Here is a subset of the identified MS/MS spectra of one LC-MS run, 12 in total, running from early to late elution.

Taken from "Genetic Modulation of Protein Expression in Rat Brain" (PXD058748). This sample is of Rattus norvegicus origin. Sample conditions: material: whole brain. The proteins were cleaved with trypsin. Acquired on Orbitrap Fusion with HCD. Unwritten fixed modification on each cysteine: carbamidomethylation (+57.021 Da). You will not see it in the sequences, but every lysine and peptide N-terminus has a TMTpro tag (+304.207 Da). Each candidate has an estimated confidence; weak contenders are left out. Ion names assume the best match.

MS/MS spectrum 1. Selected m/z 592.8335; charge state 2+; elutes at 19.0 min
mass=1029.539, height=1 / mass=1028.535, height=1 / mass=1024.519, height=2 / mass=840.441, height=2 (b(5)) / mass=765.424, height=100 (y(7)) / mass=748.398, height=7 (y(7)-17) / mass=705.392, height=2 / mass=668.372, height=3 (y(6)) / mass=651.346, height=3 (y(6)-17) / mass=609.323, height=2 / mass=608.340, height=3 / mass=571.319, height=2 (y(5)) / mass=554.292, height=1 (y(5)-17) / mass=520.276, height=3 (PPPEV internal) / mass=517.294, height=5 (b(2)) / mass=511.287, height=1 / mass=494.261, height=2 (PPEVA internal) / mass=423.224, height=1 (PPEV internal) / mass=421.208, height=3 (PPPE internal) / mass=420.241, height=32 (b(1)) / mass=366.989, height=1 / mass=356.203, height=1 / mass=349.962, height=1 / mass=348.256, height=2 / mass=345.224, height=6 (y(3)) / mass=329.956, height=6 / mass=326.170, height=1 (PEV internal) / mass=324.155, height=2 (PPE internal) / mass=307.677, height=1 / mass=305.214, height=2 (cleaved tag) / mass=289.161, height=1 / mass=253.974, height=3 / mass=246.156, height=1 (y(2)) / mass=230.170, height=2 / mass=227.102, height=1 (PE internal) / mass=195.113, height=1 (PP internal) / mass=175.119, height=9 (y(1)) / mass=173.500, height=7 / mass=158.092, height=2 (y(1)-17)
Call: DPPPEVAR
Est. probability: 98%
Calculated mass: 1183.6522 Da
Error: +0.2 ppm
Residues the ladder does not order: P4-E5

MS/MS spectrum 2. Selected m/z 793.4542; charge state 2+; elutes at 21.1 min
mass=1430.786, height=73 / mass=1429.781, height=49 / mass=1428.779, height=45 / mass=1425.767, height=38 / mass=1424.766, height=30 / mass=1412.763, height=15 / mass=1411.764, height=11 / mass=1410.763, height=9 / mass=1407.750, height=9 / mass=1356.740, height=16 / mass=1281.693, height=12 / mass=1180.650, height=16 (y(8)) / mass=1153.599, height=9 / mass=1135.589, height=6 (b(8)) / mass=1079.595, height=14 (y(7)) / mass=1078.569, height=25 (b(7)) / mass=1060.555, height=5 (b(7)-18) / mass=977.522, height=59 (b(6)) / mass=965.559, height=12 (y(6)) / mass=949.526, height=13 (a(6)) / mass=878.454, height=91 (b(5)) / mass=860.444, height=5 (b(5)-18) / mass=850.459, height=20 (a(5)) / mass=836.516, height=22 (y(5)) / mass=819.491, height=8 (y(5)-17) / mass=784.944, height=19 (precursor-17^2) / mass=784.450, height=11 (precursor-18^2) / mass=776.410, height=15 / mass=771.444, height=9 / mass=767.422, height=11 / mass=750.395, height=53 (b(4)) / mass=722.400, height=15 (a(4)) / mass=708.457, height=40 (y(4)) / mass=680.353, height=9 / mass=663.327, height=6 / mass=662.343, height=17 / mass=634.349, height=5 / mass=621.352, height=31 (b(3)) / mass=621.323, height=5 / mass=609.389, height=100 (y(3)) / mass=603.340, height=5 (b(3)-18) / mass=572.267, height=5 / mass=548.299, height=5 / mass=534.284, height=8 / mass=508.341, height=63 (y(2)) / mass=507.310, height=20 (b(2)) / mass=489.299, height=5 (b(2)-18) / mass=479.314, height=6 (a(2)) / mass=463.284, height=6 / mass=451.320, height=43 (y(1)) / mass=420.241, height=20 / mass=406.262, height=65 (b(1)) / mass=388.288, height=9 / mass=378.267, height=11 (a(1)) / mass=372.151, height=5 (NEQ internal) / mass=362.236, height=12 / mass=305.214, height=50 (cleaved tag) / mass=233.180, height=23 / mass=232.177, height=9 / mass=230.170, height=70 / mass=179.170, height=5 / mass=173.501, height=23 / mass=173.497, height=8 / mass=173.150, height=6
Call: TTNEQVTGK
Est. probability: 99%
Calculated mass: 1584.8968 Da
Error: -1.9 ppm
Residues the ladder does not order: none

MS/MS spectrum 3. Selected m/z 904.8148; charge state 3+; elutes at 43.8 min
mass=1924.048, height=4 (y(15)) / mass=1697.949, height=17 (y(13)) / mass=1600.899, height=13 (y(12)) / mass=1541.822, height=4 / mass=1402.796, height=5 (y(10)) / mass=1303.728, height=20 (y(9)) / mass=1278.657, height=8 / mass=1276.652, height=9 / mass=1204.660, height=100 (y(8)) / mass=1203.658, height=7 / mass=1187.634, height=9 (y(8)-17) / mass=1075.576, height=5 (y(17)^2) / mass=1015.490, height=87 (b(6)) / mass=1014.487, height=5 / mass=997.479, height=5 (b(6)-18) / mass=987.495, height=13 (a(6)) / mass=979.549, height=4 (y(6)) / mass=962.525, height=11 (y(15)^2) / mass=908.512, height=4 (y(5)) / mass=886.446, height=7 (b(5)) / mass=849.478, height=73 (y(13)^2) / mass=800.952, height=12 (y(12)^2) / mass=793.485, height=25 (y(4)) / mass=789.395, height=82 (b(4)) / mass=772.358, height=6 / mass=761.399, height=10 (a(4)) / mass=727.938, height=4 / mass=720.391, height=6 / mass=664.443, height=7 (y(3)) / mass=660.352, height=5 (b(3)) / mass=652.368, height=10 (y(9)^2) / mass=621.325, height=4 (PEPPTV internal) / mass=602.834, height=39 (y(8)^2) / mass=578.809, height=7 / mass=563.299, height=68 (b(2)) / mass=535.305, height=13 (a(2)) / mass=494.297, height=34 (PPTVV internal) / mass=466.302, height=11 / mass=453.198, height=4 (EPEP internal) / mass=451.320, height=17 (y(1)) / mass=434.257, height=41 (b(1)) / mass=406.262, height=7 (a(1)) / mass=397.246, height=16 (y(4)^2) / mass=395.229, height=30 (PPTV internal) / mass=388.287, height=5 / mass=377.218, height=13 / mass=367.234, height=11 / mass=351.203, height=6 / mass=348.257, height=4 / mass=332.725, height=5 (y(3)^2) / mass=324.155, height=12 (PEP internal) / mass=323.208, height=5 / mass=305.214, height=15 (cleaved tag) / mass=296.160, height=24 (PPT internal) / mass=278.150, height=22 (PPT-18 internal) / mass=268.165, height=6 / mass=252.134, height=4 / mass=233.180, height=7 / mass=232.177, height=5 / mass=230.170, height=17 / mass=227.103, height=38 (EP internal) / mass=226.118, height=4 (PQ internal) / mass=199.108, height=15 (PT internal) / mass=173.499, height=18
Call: EEPEPEPPTVVPQADEGRK
Est. probability: 99%
Calculated mass: 2711.4263 Da
Error: -1.4 ppm
Residues the ladder does not order: P8-T9, P12-Q13, G17-R18

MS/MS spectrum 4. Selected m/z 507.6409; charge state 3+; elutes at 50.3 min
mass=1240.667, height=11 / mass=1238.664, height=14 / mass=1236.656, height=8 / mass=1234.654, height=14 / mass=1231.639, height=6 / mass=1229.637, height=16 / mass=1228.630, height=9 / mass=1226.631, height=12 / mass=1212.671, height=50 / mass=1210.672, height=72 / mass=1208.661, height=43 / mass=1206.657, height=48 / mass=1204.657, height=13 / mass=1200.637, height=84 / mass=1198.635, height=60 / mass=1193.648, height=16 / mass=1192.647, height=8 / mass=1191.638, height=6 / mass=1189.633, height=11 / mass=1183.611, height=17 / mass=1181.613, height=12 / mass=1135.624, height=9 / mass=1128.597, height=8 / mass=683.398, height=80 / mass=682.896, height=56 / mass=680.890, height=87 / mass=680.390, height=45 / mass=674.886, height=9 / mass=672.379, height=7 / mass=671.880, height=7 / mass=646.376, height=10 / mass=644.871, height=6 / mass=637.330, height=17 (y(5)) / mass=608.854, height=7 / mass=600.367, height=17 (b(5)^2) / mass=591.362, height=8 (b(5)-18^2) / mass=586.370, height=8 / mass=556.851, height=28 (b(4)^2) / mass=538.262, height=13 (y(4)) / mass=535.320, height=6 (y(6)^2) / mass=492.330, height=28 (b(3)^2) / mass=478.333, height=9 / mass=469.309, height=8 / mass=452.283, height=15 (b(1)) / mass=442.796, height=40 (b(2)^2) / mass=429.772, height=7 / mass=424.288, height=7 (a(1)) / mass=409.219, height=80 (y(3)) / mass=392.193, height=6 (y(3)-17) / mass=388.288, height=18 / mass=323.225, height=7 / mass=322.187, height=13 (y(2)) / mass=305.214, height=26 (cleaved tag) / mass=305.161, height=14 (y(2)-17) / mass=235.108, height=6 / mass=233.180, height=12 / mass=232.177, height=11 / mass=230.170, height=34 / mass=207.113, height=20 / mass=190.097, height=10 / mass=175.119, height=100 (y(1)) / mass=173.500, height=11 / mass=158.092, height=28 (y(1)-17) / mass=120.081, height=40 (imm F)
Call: FKVESFR
Est. probability: 99%
Calculated mass: 1519.9008 Da
Error: +0.1 ppm
Residues the ladder does not order: none

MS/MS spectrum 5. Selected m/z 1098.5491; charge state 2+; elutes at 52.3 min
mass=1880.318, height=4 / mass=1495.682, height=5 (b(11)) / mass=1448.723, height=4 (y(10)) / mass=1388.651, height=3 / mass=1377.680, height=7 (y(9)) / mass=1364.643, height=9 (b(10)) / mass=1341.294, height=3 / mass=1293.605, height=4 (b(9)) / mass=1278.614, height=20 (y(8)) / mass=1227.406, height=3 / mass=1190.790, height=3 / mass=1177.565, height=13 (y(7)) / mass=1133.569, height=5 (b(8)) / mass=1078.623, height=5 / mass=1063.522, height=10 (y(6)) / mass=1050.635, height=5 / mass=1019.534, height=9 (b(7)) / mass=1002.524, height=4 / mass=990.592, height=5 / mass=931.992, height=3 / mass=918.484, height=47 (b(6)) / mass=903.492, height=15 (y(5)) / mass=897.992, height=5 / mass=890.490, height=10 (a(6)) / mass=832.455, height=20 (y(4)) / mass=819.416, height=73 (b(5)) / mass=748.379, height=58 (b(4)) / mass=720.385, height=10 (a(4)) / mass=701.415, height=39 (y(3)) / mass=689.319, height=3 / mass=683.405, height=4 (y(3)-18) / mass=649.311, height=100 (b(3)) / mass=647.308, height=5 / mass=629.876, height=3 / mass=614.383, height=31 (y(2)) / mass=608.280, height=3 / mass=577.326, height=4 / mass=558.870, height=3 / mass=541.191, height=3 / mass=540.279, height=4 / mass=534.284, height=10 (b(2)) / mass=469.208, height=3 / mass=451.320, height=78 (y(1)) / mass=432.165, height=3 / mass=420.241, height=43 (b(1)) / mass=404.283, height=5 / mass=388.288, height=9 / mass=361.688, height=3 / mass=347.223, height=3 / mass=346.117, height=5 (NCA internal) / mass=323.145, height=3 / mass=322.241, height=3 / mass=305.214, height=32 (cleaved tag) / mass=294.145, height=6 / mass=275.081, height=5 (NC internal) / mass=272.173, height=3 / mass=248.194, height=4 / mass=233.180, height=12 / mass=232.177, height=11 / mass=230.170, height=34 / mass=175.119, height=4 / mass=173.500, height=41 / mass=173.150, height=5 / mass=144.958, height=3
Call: DNDVAVTNCAMSYK
Est. probability: 99%
Calculated mass: 2195.0848 Da
Error: -0.5 ppm
Residues the ladder does not order: none

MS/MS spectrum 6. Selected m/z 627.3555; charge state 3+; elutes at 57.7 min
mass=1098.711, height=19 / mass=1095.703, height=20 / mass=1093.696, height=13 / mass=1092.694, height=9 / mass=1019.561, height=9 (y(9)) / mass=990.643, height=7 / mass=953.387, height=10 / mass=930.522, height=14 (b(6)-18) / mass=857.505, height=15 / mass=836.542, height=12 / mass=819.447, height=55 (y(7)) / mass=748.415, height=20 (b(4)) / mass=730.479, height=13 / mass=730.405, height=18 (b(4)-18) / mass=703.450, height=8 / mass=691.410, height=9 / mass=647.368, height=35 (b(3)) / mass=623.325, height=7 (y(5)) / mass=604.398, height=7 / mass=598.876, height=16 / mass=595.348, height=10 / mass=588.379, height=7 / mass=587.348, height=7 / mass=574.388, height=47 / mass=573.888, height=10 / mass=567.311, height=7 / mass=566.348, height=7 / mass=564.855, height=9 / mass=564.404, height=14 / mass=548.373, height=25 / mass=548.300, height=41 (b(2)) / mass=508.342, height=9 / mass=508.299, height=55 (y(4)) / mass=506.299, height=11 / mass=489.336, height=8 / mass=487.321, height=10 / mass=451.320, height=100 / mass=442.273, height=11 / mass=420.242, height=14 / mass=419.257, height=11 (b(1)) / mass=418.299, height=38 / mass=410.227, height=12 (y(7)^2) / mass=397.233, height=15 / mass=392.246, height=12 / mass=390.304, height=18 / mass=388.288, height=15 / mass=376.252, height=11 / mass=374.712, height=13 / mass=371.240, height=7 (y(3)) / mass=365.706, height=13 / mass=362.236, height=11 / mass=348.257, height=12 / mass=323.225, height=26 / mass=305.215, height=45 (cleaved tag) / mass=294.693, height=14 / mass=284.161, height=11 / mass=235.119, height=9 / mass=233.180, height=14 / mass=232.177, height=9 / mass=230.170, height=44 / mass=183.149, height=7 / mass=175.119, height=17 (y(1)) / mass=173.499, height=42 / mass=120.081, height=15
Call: NEVTLSIPVDHPVR
Est. probability: 99%
Calculated mass: 1879.0488 Da
Error: -2.2 ppm
Residues the ladder does not order: S6-I7, P8-V9, P12-V13

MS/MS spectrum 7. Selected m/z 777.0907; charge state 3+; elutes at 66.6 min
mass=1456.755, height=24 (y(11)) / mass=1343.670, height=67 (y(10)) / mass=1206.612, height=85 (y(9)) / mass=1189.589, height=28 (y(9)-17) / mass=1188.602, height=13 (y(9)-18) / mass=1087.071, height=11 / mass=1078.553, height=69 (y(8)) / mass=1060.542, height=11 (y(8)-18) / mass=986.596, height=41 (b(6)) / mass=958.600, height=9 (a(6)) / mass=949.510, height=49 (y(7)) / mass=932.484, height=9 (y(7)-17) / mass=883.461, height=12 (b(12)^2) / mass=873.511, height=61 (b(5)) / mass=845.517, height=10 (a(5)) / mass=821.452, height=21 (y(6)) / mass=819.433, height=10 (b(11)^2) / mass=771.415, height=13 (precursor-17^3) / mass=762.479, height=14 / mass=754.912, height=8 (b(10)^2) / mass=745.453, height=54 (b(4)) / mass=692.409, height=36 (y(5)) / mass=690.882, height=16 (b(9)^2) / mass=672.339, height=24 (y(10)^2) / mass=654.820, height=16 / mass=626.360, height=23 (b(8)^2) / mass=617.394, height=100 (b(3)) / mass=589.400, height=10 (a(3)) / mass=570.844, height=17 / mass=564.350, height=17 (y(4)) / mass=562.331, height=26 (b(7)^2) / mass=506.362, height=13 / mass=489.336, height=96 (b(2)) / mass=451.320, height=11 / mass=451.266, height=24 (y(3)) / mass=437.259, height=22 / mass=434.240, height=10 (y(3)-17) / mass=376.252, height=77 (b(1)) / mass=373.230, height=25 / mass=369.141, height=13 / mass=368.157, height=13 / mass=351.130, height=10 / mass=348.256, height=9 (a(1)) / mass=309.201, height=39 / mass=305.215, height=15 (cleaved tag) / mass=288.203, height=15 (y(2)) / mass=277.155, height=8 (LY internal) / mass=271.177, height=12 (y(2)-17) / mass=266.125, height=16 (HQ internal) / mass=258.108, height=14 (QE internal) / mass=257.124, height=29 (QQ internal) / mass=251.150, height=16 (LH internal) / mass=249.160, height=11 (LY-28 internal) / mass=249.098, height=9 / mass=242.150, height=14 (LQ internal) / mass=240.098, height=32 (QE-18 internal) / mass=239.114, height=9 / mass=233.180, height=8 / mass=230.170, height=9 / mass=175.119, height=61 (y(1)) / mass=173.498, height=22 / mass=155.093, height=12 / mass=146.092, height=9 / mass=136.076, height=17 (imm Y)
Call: ALQQQLHQEQEQLYLR
Est. probability: 99%
Calculated mass: 2328.2511 Da
Error: -0.3 ppm
Residues the ladder does not order: none

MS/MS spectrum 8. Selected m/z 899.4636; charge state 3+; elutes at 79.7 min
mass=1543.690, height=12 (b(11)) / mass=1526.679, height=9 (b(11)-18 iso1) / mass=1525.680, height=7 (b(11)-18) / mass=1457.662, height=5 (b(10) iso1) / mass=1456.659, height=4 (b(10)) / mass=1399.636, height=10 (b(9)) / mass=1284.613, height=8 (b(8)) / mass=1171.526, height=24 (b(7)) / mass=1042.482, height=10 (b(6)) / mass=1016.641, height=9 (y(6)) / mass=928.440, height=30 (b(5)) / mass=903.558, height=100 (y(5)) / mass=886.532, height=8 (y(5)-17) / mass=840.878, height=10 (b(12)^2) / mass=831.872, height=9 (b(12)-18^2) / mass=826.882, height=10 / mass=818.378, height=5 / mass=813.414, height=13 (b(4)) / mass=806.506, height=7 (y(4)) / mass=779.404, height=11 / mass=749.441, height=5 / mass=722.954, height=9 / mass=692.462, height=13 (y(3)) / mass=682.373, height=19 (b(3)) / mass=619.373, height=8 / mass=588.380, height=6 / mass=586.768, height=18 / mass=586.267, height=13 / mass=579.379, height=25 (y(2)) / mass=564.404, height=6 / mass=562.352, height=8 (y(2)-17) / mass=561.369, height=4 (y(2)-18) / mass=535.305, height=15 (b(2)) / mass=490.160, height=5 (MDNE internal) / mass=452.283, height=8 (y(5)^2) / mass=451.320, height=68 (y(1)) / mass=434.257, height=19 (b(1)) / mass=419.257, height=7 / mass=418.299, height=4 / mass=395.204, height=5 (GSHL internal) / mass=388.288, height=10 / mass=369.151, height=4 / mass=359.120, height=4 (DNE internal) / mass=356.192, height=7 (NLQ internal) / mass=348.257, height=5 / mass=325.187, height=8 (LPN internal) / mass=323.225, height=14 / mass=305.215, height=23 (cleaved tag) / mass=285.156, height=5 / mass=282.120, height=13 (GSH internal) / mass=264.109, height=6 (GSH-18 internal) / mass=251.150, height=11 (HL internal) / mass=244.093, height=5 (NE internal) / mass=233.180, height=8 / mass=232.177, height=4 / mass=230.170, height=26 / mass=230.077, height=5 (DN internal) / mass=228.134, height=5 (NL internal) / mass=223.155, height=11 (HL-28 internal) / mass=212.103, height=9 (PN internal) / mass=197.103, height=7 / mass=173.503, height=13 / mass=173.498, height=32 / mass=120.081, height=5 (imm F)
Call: ETFMDNEIDGSHLPNLQK
Est. probability: 99%
Calculated mass: 2695.3773 Da
Error: -3.1 ppm
Residues the ladder does not order: none

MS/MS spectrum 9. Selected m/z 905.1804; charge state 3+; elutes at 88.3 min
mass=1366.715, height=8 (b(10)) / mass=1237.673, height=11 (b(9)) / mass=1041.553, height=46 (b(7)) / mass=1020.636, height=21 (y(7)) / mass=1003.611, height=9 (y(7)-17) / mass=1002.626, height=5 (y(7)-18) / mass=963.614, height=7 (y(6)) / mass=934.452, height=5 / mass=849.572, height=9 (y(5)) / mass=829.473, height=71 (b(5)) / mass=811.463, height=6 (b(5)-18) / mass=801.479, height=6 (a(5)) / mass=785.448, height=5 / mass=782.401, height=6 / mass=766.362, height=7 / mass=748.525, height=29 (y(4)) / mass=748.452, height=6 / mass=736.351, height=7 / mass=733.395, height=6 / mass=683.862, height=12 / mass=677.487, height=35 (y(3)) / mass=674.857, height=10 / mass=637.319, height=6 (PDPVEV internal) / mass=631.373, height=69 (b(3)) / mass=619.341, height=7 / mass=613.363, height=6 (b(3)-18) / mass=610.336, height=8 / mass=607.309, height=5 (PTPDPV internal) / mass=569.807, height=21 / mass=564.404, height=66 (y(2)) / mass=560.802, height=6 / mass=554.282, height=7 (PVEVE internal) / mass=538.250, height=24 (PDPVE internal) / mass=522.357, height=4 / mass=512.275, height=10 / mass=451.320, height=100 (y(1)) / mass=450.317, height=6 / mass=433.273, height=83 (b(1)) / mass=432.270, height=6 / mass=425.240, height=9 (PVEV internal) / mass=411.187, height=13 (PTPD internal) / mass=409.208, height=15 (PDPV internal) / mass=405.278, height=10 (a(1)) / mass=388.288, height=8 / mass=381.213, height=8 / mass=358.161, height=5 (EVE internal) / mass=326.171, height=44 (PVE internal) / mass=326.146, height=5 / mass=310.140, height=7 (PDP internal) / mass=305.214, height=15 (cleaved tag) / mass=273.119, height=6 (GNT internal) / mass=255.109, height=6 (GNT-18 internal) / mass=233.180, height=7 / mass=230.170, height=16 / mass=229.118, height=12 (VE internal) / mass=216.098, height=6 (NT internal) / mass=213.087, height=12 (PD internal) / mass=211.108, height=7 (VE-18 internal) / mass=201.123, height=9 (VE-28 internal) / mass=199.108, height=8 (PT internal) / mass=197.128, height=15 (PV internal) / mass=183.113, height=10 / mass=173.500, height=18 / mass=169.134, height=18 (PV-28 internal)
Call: QPTPTPDPVEVEVGNTALLK
Est. probability: 99%
Calculated mass: 2712.5195 Da
Error: -0.0 ppm
Residues the ladder does not order: P2-T3, P4-T5, P6-D7, P8-V9, V11-V13

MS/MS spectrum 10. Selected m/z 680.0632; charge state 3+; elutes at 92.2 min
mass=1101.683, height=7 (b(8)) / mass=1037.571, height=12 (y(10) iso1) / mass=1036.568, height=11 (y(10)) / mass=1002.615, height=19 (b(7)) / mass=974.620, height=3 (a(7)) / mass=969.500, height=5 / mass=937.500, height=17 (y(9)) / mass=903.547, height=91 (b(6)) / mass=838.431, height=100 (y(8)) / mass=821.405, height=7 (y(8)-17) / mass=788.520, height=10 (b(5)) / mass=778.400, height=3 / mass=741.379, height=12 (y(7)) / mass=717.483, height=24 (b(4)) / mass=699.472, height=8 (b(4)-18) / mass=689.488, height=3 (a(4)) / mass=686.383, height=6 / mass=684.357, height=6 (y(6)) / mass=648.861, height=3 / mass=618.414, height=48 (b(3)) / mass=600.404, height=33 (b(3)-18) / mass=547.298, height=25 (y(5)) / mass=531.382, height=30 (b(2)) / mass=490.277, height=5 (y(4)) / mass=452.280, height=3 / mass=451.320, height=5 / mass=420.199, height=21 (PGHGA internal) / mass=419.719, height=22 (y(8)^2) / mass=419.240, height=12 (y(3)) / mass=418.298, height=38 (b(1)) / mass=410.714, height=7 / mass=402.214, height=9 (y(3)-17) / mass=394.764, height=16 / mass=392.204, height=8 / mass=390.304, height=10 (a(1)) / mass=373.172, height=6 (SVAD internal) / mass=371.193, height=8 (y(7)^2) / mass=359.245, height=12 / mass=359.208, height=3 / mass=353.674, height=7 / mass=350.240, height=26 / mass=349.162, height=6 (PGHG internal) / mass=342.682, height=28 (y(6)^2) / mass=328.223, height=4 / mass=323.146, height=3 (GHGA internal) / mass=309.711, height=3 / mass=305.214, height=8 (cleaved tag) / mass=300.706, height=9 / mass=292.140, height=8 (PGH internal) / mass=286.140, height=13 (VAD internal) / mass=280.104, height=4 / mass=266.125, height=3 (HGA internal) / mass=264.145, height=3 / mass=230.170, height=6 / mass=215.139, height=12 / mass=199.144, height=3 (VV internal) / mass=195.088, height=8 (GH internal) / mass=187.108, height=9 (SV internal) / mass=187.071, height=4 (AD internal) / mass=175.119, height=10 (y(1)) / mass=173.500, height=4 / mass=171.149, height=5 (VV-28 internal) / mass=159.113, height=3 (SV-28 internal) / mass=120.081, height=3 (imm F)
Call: ILSVADVVVPGHGAPFR
Est. probability: 99%
Calculated mass: 2037.1696 Da
Error: -0.9 ppm
Residues the ladder does not order: P15-F16

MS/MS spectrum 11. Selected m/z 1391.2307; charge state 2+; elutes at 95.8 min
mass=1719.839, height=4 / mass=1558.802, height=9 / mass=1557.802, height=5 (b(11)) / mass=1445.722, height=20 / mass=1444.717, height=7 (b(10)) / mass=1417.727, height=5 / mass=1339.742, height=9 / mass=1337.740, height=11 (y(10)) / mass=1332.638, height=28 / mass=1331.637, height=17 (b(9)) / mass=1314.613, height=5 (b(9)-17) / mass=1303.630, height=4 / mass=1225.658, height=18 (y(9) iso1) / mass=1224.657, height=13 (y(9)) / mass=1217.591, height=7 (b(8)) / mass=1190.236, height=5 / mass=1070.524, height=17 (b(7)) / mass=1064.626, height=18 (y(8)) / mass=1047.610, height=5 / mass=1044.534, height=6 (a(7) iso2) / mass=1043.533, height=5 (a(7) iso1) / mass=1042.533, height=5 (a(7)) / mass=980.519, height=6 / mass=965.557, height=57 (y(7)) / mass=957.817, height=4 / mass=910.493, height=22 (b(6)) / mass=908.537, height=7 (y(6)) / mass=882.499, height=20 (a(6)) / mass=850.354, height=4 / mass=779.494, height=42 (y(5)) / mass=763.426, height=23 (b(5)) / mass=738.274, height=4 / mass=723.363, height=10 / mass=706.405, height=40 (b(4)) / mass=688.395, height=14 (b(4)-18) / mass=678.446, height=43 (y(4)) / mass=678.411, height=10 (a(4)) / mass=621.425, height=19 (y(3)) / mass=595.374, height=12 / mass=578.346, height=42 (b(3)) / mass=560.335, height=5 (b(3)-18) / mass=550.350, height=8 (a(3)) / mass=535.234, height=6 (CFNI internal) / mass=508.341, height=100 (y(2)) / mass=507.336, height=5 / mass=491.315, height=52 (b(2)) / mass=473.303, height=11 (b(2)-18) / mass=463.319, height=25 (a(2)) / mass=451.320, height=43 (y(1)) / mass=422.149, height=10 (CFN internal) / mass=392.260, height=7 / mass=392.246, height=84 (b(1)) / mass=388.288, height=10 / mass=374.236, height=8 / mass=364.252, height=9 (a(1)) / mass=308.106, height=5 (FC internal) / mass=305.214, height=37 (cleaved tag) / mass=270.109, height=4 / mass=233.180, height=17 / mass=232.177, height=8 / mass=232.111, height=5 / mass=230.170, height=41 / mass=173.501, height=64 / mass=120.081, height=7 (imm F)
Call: SVSQGFCFNILCVGETGLGK
Est. probability: 99%
Calculated mass: 2780.4487 Da
Error: -0.6 ppm
Residues the ladder does not order: none

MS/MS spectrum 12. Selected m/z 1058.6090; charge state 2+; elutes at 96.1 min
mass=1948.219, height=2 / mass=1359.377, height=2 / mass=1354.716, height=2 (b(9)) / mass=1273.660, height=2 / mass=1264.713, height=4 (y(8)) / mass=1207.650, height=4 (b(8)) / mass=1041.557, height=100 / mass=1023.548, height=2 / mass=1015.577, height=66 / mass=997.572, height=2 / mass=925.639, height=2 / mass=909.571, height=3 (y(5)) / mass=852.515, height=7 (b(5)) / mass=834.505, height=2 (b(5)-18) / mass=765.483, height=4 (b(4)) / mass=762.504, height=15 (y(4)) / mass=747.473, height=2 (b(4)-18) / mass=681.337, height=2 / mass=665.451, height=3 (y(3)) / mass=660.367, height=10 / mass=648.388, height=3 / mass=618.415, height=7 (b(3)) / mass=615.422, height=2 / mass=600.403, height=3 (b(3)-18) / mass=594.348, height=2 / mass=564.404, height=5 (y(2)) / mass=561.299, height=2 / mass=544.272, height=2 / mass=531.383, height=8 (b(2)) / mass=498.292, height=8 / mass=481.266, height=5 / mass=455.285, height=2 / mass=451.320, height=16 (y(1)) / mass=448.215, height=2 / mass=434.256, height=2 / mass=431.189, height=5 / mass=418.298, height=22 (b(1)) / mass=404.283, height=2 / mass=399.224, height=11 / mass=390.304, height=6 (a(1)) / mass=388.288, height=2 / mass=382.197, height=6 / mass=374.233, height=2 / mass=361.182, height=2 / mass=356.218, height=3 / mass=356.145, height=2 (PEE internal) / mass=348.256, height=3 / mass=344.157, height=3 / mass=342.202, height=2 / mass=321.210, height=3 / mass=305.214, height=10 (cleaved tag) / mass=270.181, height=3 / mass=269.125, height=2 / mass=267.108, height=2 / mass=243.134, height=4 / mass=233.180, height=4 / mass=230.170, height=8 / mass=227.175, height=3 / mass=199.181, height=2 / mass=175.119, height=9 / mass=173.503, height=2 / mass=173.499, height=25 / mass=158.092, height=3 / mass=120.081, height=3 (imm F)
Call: LLSFSPEEFPTLK
Est. probability: 99%
Calculated mass: 2115.2113 Da
Error: -3.7 ppm
Residues the ladder does not order: P6-E8